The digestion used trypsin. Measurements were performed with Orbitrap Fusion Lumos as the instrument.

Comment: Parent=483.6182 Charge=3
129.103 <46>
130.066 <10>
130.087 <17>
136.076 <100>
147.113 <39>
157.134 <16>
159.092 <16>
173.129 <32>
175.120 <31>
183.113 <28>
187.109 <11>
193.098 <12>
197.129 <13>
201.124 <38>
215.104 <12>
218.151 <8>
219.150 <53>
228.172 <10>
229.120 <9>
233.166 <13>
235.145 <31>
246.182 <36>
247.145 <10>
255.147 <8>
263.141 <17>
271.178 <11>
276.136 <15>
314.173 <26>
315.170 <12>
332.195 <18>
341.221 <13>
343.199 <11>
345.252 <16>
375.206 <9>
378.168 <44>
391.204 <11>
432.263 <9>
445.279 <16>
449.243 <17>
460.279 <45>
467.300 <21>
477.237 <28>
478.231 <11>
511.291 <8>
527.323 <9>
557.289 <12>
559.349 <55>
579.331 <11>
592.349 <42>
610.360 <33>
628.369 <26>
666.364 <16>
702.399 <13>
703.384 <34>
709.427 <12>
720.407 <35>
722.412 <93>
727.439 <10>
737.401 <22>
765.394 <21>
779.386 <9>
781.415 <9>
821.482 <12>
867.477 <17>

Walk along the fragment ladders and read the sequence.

The 3+ precursor at m/z 483.6182 corresponds to a neutral mass of 1447.833 Da.

From a start of water plus a proton (19.018), the y ions read from the C-terminal end:
y1 147.113: +128.095 = K
y2 246.182: +99.069 = V
y3 345.252: +99.070 = V
y4 460.279: +115.027 = D
y5 559.349: +99.070 = V
y6 722.412: +163.063 = Y
y7 821.482: +99.070 = V
Gap between the last y ion and the whole peptide (MH+): 627.36 = a gap of unknown composition

The b series goes from the N-terminus, and its starting value is a proton (1.007):
b2 228.172: +227.165 = possibly K + V (order not shown)
b3 343.199: +115.027 = D
b5 527.323: +184.124 = possibly A + L/I (order not shown)
b6 628.369: +101.046 = T
b7 727.439: +99.070 = V

Partial sequence: [227.165]D[184.124]TVYVDVVK.

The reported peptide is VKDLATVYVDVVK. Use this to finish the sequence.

The gap of 227.165 is VK, calculated 227.163.
The gap of 184.124 is LA, calculated 184.121.
The peptide's calculated mass is 1447.829 Da.

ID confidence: very strong, 99%
Fragment ions: {"129.103": "y1-H2O", "130.087": "y1-NH3", "136.076": "imm(Y)", "147.113": "y1", "173.129": "y3^2", "228.172": "b2", "246.182": "y2", "314.173": "internal-VDV", "343.199": "b3", "345.252": "y3", "378.168": "internal-YVD", "460.279": "y4", "477.237": "internal-VYVD", "527.323": "b5", "559.349": "y5", "610.360": "b6-H2O", "628.369": "b6", "709.427": "b7-H2O", "722.412": "y6", "727.439": "b7", "821.482": "y7"}
Apparently also in the isolation window: EVASFWVK, charge 2, m/z 483.26; its peaks: b2 229.120, y3 432.263, y4 579.331, y5 666.364, y6 737.401